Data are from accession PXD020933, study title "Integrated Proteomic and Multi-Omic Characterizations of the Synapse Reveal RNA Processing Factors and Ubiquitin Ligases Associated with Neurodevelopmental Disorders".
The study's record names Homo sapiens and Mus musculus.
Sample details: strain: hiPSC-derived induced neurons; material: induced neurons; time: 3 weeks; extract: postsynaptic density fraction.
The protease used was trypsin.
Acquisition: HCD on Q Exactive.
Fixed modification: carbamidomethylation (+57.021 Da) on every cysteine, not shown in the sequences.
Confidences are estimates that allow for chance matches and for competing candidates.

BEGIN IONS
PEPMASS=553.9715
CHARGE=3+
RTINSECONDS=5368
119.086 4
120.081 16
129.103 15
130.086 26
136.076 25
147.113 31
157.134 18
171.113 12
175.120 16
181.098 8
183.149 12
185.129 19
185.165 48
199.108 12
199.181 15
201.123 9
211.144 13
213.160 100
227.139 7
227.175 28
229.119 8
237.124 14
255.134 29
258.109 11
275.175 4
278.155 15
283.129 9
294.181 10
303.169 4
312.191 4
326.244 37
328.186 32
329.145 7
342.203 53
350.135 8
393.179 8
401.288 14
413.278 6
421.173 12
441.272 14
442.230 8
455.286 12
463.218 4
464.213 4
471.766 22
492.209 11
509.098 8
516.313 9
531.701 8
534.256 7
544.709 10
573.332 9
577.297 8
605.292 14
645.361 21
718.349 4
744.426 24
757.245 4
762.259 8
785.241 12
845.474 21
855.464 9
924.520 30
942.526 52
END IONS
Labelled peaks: imm(Y) (136.076), a_2 (157.134), y_1 (175.120), b_2 (185.129), internal-AAD (258.109), internal-IPT-H2O (294.181), internal-IPT (312.191), internal-AAAD (329.145), internal-DIL (342.203), internal-ADY (350.135), y_3 (401.288), internal-AADY (421.173), b_5 (442.230), internal-ADYI (463.218), y_8^2+ (471.766), y_4 (516.313), a_6 (577.297), b_6 (605.292), y_5 (645.361), y_6 (744.426), y_7 (845.474), y_8-H2O (924.520), y_8 (942.526)
ID: IAAADYIPTVEDILR
Confidence: 99%
Modified residues: none; Elemental formula: C75H122N18O24; Theoretical neutral mass: 1658.8879 Da; Mass error: +2.8 ppm; Bond coverage: 10 of 14; Protein match: Guanine nucleotide-binding protein G(z) subunit alpha (GNAZ, P19086); Residues: 163-177; Species: Homo sapiens; Residues the ladder does not order: I1-A2, A3-D5